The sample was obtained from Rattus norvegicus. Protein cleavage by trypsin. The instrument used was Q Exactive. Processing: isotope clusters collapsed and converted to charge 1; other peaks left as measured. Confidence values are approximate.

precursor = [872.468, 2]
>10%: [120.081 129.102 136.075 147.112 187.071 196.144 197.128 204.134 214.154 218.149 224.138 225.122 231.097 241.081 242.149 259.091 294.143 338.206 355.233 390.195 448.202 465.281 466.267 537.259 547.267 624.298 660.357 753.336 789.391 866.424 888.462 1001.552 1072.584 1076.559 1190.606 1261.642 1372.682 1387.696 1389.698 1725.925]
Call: QLLQADPILESFGNAK, 0.90
PTMs: none; Chemical formula: C78H126N20O25; Calculated mass: 1742.9203 Da; Bonds covered: 6 of 15; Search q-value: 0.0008; Observed mass: 1742.921 Da
Fragment annotation: 120.081 -> immonium F; 129.102 -> y1-H2O; 147.112 -> y1; 214.154 -> a2; 218.149 -> y2; 224.138 -> b2-H2O; 225.122 -> b2-NH3; 242.149 -> b2; 338.206 -> b3-NH3; 355.233 -> b3; 465.281 -> b4-H2O; 466.267 -> b4-NH3; 1190.606 -> y11; 1261.642 -> y12; 1389.698 -> y13